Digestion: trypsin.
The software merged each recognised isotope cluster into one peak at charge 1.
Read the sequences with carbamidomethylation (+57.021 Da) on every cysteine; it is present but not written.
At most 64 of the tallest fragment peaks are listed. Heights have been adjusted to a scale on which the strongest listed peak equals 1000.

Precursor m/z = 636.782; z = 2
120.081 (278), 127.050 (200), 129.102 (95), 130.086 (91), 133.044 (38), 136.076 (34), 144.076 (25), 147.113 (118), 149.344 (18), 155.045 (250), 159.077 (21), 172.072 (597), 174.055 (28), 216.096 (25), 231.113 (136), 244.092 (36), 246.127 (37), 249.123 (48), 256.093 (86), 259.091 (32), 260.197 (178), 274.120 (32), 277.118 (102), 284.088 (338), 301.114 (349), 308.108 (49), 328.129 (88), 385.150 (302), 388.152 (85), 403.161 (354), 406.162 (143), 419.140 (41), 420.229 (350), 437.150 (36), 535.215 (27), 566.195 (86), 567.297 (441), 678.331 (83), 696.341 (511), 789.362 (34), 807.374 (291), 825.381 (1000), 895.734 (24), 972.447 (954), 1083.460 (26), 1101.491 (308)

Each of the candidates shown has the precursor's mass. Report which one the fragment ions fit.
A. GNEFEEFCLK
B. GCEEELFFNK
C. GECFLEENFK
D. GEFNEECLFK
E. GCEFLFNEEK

The answer is GNEFEEFCLK, option A. b and y ions with a match: 10 for A, 1 for B, 1 for C, 4 for D and 1 for E.

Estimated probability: 99%
Annotated peaks:
| m/z | ion |
|---|---|
| 147.11 | y1+ |
| 260.20 | y2+ |
| 420.23 | y3+ |
| 567.30 | y4+ |
| 696.34 | y5+ |
| 825.38 | y6+ |
| 972.45 | y7+ |
| 1101.49 | y8+ |
| 172.07 | b2+ |
| 301.11 | b3+ |
| 129.10 | y1-H2O+ |
| 130.09 | y1-NH3+ |
| 678.33 | y5-H2O+ |
| 807.37 | y6-H2O+ |
| 155.05 | b2-NH3+ |
| 284.09 | b3-NH3+ |
| 144.08 | a2+ |
| 216.10 | internal-NE-CO |
| 244.09 | internal-NE |
| 246.13 | internal-CL-CO |
| 249.12 | internal-EF-CO |
| 259.09 | internal-EE |
| 274.12 | internal-CL |
| 277.12 | internal-EF |
| 308.11 | internal-FC |
| 388.15 | internal-EFE-H2O |
| 406.16 | internal-EFE |
| 419.14 | internal-EFC-H2O |
| 437.15 | internal-EFC |
| 566.20 | internal-EEFC |
| 120.08 | immonium F |
| 133.04 | immonium C(cam) |